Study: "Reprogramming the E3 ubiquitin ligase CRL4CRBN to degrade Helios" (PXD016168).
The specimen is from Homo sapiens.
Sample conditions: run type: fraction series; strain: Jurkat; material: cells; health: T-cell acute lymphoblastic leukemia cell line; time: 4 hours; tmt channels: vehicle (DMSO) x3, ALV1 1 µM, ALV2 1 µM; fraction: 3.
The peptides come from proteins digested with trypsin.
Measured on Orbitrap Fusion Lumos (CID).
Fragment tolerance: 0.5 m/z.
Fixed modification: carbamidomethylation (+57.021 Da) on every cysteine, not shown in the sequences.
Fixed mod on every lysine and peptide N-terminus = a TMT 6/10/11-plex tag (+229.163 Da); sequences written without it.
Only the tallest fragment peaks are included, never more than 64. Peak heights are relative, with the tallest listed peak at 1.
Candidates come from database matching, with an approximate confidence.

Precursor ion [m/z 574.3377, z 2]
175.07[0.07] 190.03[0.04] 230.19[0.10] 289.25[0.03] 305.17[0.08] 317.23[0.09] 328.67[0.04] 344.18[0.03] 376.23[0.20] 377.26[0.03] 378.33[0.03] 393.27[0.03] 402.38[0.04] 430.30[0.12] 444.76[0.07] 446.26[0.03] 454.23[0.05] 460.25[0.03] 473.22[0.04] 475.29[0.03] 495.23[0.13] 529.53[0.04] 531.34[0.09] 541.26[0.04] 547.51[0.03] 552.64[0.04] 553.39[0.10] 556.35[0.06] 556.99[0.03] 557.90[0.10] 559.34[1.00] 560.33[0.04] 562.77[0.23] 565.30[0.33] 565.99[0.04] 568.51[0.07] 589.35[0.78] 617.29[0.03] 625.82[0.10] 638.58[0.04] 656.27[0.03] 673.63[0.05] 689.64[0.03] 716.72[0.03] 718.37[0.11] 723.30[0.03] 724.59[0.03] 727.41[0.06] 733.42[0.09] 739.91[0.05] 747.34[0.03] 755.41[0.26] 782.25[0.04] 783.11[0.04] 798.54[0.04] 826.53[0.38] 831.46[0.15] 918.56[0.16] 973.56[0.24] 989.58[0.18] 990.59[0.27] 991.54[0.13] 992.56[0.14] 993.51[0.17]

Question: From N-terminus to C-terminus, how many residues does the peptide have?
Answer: Length: 8 residues.

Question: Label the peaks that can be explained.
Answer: 175.07 = y1 +R, 393.27 = y3 +AF, 589.35 = y5 +PV, 718.37 = y6 +E, 831.46 = y7 +L, 317.23 = b1 +S, 430.30 = b2 +L, 559.34 = b3 +E, 656.27 = b4 +P, 755.41 = b5 +V, 826.53 = b6 +A, 973.56 = b7 +F, 305.17 = y2-NH3, 376.23 = y3-NH3, 475.29 = y4-NH3, 541.26 = b3-H2O, 289.25 = a1, 402.38 = a2, 531.34 = a3, 727.41 = a5, 798.54 = a6, 565.30 = parent-H2O++, 377.26 = y3-NH3 13C, 560.33 = b3 13C

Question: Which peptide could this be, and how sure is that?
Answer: SLEPVAFR - very strong

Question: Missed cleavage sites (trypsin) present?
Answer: No missed cleavages.

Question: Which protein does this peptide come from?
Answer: Coronin-7 (CORO7, P57737), residues 807 to 814.

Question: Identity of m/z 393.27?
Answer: The ion y3 gives the peak at m/z 393.27; it corresponds to the last 3 residues (AFR), charge 1+.

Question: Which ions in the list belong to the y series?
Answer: y1, y3, y5, y6 and y7.